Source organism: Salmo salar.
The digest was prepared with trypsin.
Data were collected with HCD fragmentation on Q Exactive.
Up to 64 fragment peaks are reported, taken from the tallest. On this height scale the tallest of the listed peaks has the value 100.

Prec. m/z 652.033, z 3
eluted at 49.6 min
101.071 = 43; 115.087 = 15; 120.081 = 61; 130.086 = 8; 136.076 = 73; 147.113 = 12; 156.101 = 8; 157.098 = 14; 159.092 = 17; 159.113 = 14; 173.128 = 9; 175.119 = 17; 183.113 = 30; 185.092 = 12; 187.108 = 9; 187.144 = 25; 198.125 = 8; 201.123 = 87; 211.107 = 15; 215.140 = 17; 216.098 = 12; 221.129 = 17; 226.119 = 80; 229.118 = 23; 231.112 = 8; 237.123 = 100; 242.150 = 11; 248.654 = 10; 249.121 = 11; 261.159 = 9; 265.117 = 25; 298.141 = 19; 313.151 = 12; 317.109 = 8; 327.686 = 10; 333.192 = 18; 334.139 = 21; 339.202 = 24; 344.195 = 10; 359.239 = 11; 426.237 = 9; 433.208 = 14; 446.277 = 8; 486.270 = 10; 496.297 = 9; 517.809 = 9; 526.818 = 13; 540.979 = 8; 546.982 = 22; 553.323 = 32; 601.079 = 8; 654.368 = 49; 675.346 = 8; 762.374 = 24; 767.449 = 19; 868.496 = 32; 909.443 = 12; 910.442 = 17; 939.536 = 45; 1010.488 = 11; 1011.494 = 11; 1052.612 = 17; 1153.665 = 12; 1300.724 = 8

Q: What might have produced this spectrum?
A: EVSPQLFTIATLTGHAIR
Reliability: very strong

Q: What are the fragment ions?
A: 175.119 y1, 359.239 y3, 496.297 y4, 248.654 y4 2+, 553.323 y5, 654.368 y6, 327.686 y6 2+, 767.449 y7, 868.496 y8, 939.536 y9, 1052.612 y10, 526.818 y10 2+, 1153.665 y11, 546.982 y15 3+, 229.118 b2, 1300.724 b12, 426.237 y8-NH3 2+, 517.809 y10-H2O 2+, 211.107 b2-H2O, 298.141 b3-H2O, 201.123 a2, 313.151 internal-SPQ, 339.202 internal-PQL, 486.270 internal-PQLF, 101.071 imm Q, 120.081 imm F